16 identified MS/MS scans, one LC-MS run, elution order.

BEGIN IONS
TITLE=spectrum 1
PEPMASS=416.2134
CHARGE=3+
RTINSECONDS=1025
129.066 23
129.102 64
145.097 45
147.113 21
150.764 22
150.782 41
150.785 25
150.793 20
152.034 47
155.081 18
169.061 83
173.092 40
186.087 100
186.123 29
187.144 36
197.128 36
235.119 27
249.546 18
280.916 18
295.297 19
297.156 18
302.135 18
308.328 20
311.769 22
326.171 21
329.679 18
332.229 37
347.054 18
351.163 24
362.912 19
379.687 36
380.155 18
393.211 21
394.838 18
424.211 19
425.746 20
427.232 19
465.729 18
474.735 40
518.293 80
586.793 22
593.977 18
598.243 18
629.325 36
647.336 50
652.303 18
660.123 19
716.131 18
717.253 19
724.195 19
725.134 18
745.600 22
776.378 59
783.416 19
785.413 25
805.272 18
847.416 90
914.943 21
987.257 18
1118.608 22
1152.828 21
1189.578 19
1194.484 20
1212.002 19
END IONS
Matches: {"GQLTAEEGEGKK": "99%"}
Matched intensity: 41%
Organism: Chlamydomonas reinhardtii
Ion assignments: 129.10 -> y1-H2O; 147.11 -> y1; 169.06 -> b2-NH3; 186.09 -> b2; 302.14 -> internal-TAE; 332.23 -> y3; 379.69 -> y7-H2O 2+; 424.21 -> y8 2+; 465.73 -> y9-H2O 2+; 474.74 -> y9 2+; 518.29 -> y5; 586.79 -> y11-NH3 2+; 629.33 -> y6-H2O; 647.34 -> y6; 776.38 -> y7; 847.42 -> y8

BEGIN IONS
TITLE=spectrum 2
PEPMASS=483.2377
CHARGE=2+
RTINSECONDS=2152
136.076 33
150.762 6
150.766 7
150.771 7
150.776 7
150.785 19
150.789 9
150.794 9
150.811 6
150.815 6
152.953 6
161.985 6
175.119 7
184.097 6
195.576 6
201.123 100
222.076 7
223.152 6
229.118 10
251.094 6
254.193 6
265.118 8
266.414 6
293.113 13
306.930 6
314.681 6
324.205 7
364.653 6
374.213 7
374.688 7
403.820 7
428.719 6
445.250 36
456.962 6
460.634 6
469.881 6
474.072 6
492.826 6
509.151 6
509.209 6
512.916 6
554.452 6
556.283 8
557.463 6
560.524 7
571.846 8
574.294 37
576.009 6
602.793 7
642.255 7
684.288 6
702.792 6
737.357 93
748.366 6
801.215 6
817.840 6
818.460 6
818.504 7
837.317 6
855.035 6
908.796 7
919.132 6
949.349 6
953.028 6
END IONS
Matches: {"DIYEAAQR": "99%"}
Matched intensity: 51%
Organism: Chlamydomonas reinhardtii
Ion assignments: 136.08 -> Y immonium; 175.12 -> y1; 201.12 -> a2; 229.12 -> b2; 265.12 -> internal-YE-CO; 293.11 -> internal-YE; 374.21 -> y3; 445.25 -> y4; 556.28 -> y5-H2O; 574.29 -> y5; 737.36 -> y6

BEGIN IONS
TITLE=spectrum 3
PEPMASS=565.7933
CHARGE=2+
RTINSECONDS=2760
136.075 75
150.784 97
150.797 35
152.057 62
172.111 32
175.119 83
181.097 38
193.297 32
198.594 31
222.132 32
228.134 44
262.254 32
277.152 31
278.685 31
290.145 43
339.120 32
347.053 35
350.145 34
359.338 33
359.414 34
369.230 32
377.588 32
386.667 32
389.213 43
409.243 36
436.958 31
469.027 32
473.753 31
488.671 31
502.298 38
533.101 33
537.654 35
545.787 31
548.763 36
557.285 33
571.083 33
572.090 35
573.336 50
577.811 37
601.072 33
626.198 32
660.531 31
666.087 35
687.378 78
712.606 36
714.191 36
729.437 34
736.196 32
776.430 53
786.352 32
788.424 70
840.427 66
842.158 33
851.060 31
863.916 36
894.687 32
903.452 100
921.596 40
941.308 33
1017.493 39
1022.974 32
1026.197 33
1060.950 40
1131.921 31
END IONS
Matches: {"LNDTNALVDR": "99%"}
Matched intensity: 24%
Organism: Chlamydomonas reinhardtii
Ion assignments: 175.12 -> y1; 228.13 -> b2; 290.15 -> y2; 389.21 -> y3; 502.30 -> y4; 557.29 -> parent-NH3 2+; 573.34 -> y5; 687.38 -> y6; 788.42 -> y7; 903.45 -> y8; 1017.49 -> y9

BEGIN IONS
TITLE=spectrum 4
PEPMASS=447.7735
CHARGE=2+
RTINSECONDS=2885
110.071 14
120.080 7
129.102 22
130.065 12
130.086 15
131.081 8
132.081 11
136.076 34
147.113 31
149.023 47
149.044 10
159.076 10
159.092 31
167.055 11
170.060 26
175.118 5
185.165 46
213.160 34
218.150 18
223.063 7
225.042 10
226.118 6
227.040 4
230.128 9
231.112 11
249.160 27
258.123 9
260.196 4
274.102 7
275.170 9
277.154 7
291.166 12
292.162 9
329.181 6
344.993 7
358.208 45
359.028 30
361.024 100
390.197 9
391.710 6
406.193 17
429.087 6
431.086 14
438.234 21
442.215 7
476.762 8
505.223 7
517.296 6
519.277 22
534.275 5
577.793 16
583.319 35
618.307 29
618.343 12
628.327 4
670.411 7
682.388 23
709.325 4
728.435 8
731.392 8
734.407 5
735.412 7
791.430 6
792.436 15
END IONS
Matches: {"LVVPQPGGK": "99%"}
Matched intensity: 25%
Organism: Chlamydomonas reinhardtii
Ion assignments: 129.10 -> y1-H2O; 130.09 -> y1-NH3; 147.11 -> y1; 185.17 -> a2; 213.16 -> b2; 292.16 -> y6 2+; 358.21 -> y4; 583.32 -> y6; 682.39 -> y7

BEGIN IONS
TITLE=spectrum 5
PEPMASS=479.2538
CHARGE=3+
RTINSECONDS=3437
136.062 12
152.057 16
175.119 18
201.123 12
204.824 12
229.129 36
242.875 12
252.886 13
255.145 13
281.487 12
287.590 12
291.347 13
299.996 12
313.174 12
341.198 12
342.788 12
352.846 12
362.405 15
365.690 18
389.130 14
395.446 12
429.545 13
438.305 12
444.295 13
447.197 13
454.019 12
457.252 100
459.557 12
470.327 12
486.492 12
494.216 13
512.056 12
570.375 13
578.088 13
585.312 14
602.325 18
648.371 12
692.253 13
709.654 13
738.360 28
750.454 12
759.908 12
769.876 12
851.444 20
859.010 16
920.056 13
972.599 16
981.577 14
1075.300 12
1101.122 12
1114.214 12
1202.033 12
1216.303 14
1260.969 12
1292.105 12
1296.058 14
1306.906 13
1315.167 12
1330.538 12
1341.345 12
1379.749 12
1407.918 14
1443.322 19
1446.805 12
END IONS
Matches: {"IEMHVGAIQPGQR": "90%"}
Matched intensity: 22%
Organism: Chlamydomonas reinhardtii
Ion assignments: 175.12 -> y1; 229.13 -> y4 2+; 457.25 -> y4; 585.31 -> y5; 738.36 -> b7; 851.44 -> b8

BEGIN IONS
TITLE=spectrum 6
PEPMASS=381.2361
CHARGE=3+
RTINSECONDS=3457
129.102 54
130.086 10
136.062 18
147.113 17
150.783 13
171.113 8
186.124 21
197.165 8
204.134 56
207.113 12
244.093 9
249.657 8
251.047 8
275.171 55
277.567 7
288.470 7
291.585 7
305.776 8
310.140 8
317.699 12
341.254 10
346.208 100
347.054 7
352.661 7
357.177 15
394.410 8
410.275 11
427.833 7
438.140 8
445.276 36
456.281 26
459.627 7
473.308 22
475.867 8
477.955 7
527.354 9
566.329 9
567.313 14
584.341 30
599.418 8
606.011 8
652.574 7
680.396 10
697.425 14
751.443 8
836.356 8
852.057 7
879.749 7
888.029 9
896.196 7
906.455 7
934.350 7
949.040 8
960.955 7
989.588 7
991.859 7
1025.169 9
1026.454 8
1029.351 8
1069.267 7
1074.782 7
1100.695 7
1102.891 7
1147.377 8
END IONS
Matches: {"KVLDQLVAAGK": "99%"}
Matched intensity: 56%
Organism: Chlamydomonas reinhardtii
Ion assignments: 129.10 -> y1-H2O; 130.09 -> y1-NH3; 147.11 -> y1; 171.11 -> internal-VA; 186.12 -> y2-H2O; 204.13 -> y2; 244.09 -> internal-DQ; 275.17 -> y3; 341.25 -> b3; 346.21 -> y4; 357.18 -> internal-LDQ; 445.28 -> y5; 456.28 -> b4; 566.33 -> b5-H2O; 567.31 -> b5-NH3; 584.34 -> b5; 680.40 -> b6-NH3; 697.43 -> b6

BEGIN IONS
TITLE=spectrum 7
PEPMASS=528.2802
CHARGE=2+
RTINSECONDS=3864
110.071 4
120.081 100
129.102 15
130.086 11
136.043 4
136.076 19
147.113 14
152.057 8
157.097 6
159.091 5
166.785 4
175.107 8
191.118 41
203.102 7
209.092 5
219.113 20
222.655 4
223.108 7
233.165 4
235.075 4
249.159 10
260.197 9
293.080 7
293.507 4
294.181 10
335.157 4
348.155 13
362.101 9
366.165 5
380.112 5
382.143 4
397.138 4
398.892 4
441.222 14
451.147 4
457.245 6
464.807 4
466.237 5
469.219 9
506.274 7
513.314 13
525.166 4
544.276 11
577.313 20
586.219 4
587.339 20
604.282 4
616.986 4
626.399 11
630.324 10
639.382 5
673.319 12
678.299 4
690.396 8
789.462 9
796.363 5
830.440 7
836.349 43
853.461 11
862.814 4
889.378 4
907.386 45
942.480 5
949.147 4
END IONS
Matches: {"TTYIAALM[Oxidation]R": "90%"}
Matched intensity: 19%
Organism: Chlamydomonas reinhardtii
Ion assignments: 136.08 -> Y immonium; 175.11 -> a2; 203.10 -> b2; 348.16 -> b3-H2O; 366.17 -> b3; 506.27 -> y4; 513.31 -> y5-CH4SO; 577.31 -> y5; 626.40 -> y6-CH4SO; 690.40 -> y6; 789.46 -> y7-CH4SO; 853.46 -> y7

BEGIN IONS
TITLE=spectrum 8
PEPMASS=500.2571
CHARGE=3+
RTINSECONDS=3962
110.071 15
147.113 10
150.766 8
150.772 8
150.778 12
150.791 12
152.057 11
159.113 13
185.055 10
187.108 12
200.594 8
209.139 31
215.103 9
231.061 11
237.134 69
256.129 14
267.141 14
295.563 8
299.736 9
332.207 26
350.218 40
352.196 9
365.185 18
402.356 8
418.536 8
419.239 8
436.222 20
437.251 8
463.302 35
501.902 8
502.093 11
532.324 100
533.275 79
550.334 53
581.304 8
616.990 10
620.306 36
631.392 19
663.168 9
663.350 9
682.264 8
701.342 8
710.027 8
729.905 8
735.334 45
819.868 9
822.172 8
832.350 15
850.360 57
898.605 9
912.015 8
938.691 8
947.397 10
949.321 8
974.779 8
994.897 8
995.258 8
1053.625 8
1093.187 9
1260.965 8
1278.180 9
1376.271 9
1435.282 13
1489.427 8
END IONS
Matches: {"HVLISVDDSPASMK": "99%"}
Matched intensity: 67%
Organism: Chlamydomonas reinhardtii
Ion assignments: 110.07 -> H immonium; 147.11 -> y1; 159.11 -> internal-SV-CO; 187.11 -> internal-SV; 209.14 -> a2; 215.10 -> internal-VD; 231.06 -> internal-DD; 237.13 -> b2; 256.13 -> internal-SPA; 267.14 -> y5 2+; 332.21 -> b3-H2O; 350.22 -> b3; 365.19 -> y3; 436.22 -> y4; 463.30 -> b4; 532.32 -> b5-H2O; 533.28 -> y5; 550.33 -> b5; 620.31 -> y6; 631.39 -> b6-H2O; 735.33 -> y7; 832.35 -> y8-H2O; 850.36 -> y8

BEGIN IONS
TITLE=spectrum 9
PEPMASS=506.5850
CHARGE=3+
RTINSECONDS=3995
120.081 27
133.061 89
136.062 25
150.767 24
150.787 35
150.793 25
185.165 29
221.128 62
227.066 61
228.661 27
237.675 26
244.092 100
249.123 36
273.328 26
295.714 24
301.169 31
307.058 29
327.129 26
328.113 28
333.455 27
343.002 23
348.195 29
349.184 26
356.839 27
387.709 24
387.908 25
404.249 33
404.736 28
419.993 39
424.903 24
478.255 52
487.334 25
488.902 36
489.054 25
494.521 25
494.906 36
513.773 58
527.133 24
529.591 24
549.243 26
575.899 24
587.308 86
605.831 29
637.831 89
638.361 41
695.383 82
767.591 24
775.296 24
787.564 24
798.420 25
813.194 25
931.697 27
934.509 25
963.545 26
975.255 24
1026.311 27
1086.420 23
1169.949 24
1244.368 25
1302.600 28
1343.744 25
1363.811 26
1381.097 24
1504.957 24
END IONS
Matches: {"DQTFAM[Oxidation]LGPHSIGK": "99%"}
Matched intensity: 37%
Organism: Chlamydomonas reinhardtii
Ion assignments: 120.08 -> F immonium; 227.07 -> b2-NH3; 244.09 -> b2; 327.13 -> b3-H2O; 328.11 -> b3-NH3; 348.20 -> y7 2+; 404.25 -> y4; 404.74 -> y8 2+; 478.26 -> y9 2+; 513.77 -> y10 2+; 549.24 -> b10-NH3 2+; 587.31 -> y11 2+; 605.83 -> y12-CH4SO 2+; 637.83 -> y12 2+; 638.36 -> y6; 695.38 -> y7

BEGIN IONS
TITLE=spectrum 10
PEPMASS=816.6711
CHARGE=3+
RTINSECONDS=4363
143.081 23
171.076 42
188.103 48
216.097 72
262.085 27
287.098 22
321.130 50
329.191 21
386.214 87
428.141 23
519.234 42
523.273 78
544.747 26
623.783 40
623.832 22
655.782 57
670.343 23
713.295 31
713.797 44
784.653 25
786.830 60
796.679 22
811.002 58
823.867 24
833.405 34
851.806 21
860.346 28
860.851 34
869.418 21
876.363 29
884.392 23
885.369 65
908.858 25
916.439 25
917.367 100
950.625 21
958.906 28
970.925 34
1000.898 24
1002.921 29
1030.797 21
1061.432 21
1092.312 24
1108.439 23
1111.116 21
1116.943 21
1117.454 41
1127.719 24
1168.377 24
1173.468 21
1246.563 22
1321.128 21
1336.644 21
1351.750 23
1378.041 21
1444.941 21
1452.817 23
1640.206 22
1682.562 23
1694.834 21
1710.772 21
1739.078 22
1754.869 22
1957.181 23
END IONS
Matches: {"NTNDGINM[Oxidation]FDGTDGM[Oxidation]YFHGGPR": "99%"}
Matched intensity: 50%
Organism: Chlamydomonas reinhardtii
Ion assignments: 188.10 -> a2; 216.10 -> b2; 262.09 -> internal-NM[Oxidation]; 287.10 -> internal-NDG; 329.19 -> y3; 386.21 -> y4; 428.14 -> b4-NH3; 519.23 -> y9 2+; 523.27 -> y5; 623.78 -> y12-CH4SO 2+; 655.78 -> y12 2+; 670.34 -> y6; 713.30 -> y13 2+; 713.80 -> y13 2+ M+1; 786.83 -> y14 2+; 833.41 -> y7; 860.35 -> y15 2+; 860.85 -> y15 2+ M+1; 885.37 -> y16-CH4SO 2+; 908.86 -> y16-NH3 2+; 916.44 -> y8-CH4SO; 917.37 -> y16 2+; 1108.44 -> y20-NH3 2+; 1246.56 -> y12-CH4SO

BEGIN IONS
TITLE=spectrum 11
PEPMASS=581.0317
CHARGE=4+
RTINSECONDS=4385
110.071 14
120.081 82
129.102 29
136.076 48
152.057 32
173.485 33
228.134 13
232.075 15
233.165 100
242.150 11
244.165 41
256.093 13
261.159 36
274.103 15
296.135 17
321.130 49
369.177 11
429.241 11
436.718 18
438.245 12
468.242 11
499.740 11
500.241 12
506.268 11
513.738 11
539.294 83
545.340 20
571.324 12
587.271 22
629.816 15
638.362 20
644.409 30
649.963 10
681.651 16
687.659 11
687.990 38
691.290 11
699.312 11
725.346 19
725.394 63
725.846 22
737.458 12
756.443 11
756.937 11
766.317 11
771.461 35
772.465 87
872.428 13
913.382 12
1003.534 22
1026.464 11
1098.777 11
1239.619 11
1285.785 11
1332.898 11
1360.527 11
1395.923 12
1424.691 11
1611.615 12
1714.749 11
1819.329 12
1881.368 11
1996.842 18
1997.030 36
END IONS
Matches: {"FLLNM[Oxidation]QHSEGIYM[Oxidation]SVTGHPK": "90%"}
Matched intensity: 49%
Organism: Chlamydomonas reinhardtii
Ion assignments: 110.07 -> H immonium; 120.08 -> F immonium; 129.10 -> y1-H2O; 136.08 -> Y immonium; 228.13 -> internal-LN; 233.17 -> a2; 244.17 -> y2; 256.09 -> internal-SEG-H2O; 261.16 -> b2; 274.10 -> internal-SEG; 296.14 -> internal-TGH; 436.72 -> y8 2+; 438.25 -> y4; 539.29 -> y5; 571.32 -> b5-CH4SO; 587.27 -> b10 2+; 638.36 -> y6; 649.96 -> y17 3+; 687.66 -> y18 3+; 725.35 -> b12 2+; 725.39 -> y7; 725.85 -> b12 2+ M+1; 872.43 -> y8

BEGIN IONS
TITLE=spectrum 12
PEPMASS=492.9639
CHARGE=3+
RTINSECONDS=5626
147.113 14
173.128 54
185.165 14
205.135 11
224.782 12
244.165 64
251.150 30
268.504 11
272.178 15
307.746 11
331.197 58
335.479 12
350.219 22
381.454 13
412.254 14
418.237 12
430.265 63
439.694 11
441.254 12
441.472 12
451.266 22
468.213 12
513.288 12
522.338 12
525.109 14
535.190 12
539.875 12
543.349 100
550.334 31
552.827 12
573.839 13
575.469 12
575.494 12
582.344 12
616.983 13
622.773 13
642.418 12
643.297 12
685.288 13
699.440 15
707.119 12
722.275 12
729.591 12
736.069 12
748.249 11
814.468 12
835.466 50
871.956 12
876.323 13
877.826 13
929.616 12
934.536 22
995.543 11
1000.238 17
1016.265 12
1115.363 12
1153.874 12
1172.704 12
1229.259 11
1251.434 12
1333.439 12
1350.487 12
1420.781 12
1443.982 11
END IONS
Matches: {"SIIHVIDGVIVSPK": "99%"}
Matched intensity: 54%
Organism: Chlamydomonas reinhardtii
Ion assignments: 147.11 -> y1; 173.13 -> a2; 244.17 -> y2; 251.15 -> internal-IH; 272.18 -> y5 2+; 331.20 -> y3; 350.22 -> internal-IHV; 412.25 -> y4-H2O; 418.24 -> b8 2+; 430.27 -> y4; 451.27 -> b4; 522.34 -> a5; 543.35 -> y5; 550.33 -> b5; 582.34 -> y11 2+; 642.42 -> y6; 699.44 -> y7; 814.47 -> y8; 835.47 -> b8; 934.54 -> b9

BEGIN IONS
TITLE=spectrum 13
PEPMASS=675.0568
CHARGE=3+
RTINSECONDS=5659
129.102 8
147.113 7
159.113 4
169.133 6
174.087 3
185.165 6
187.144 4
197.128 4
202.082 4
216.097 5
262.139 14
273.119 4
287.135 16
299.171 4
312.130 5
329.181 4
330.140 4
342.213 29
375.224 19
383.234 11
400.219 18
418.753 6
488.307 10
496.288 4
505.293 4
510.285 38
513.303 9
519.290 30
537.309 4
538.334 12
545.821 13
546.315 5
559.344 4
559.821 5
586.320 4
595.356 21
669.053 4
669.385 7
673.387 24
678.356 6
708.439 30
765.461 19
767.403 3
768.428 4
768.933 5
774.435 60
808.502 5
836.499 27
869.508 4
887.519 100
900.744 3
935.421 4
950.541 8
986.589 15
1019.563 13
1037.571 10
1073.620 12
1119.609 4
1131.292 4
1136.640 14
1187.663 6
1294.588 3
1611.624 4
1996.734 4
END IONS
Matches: {"KGGVPVGIGANSVITNAIIDK": "99%"}
Matched intensity: 88%
Organism: Chlamydomonas reinhardtii
Ion assignments: 129.10 -> y1-H2O; 147.11 -> y1; 169.13 -> internal-VP-CO; 174.09 -> internal-NS-CO; 197.13 -> internal-VP; 202.08 -> internal-NS; 216.10 -> internal-TN; 262.14 -> y2; 273.12 -> internal-ANS; 287.14 -> internal-TNA; 299.17 -> internal-NAI; 329.18 -> internal-ITN; 330.14 -> internal-GANS; 342.21 -> b4; 375.22 -> y3; 383.23 -> b9 2+; 400.22 -> internal-ITNA; 418.75 -> b10 2+; 488.31 -> y4; 510.29 -> b12-H2O 2+; 519.29 -> b12 2+; 537.31 -> y10 2+; 538.33 -> b6; 559.34 -> y5; 559.82 -> b13-H2O 2+; 595.36 -> b7; 669.05 -> parent-H2O 3+; 669.39 -> parent-NH3 3+; 673.39 -> y6; 708.44 -> b8; 765.46 -> b9; 768.43 -> b17 2+; 768.93 -> b17 2+ M+1; 774.44 -> y7; 808.50 -> a10; 836.50 -> b10; 869.51 -> y8-H2O; 887.52 -> y8; 950.54 -> b11; 986.59 -> y9; 1019.56 -> b12-H2O; 1037.57 -> b12; 1073.62 -> y10; 1119.61 -> b13-NH3; 1136.64 -> b13; 1187.66 -> y11

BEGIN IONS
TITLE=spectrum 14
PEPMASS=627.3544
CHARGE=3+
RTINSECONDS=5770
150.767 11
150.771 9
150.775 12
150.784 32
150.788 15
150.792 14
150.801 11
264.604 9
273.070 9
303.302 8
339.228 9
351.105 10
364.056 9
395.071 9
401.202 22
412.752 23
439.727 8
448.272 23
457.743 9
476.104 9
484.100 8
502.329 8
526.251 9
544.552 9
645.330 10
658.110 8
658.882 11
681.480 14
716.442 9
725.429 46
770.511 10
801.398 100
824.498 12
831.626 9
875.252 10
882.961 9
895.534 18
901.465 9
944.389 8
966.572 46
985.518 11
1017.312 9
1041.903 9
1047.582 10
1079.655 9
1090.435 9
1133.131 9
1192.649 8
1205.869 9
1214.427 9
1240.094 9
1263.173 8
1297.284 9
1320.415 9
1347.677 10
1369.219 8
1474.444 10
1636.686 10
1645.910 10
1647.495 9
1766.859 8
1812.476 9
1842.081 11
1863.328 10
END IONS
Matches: {"LRAELAAVAALPDAELEK": "90%"}
Matched intensity: 39%
Organism: Chlamydomonas reinhardtii
Ion assignments: 401.20 -> y7 2+; 412.75 -> b8 2+; 448.27 -> b9 2+; 457.74 -> y8 2+; 526.25 -> internal-PDAEL; 725.43 -> b7; 801.40 -> y7; 824.50 -> b8; 895.53 -> b9; 966.57 -> b10; 985.52 -> y9; 1079.66 -> b11

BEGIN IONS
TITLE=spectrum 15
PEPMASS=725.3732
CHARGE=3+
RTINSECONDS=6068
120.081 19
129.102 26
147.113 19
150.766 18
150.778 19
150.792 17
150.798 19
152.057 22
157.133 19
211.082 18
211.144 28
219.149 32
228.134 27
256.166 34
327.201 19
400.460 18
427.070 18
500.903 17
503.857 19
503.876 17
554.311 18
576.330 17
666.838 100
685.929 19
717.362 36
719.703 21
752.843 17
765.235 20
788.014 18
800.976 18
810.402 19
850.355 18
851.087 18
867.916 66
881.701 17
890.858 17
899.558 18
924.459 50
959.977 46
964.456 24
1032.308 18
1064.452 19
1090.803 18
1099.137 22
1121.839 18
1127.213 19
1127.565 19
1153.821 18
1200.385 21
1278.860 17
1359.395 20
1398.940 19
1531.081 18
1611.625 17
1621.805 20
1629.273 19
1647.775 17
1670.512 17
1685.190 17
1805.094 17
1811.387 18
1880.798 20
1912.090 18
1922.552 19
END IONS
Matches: {"VGVALDWTPNTNHAGFYIAK": "90%"}
Matched intensity: 33%
Organism: Chlamydomonas reinhardtii
Ion assignments: 120.08 -> F immonium; 129.10 -> a2; 147.11 -> y1; 228.13 -> internal-GVA; 256.17 -> b3; 327.20 -> b4; 666.84 -> y12 2+; 717.36 -> y13 2+; 719.70 -> parent-NH3 3+; 810.40 -> y14 2+; 867.92 -> y15 2+; 924.46 -> y16 2+; 959.98 -> y17 2+

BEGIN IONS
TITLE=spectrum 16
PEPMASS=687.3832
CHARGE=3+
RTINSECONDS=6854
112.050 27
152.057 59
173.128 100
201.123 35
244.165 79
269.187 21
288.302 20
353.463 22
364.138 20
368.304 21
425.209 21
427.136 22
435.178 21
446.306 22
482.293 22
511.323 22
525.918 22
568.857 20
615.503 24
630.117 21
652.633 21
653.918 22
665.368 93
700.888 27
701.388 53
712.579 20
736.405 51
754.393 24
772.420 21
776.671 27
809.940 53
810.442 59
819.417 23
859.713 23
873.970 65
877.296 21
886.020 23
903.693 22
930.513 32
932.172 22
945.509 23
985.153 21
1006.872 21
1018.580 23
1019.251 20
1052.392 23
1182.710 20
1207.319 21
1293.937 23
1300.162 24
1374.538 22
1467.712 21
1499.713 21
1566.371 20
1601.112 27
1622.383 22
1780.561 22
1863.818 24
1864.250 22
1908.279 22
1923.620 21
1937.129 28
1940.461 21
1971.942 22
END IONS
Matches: {"SIIGAFAAPDVIHWAPGLPK": "90%"}
Matched intensity: 34%
Organism: Chlamydomonas reinhardtii
Ion assignments: 173.13 -> a2; 201.12 -> b2; 244.17 -> y2; 511.32 -> y5; 665.37 -> y12 2+; 700.89 -> y13 2+; 736.41 -> y14 2+; 809.94 -> y15 2+; 810.44 -> y15 2+ M+1; 873.97 -> y17 2+; 930.51 -> y18 2+; 1018.58 -> y9

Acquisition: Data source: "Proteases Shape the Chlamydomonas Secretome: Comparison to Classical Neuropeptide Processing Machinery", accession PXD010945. This one is from Chlamydomonas reinhardtii. Soluble mating secretome separated by SDS-PAGE, gel slices in-gel digested with trypsin; nanoUPLC C18 reversed-phase, 3-35% acetonitrile gradient, Orbitrap Fusion DDA; Mascot search. Recorded for this sample: material: soluble secretome of mating gametes; extract: SDS-PAGE gel slice, tryptic digest. Protease for the digest: trypsin. Note that the instrument was Orbitrap Fusion.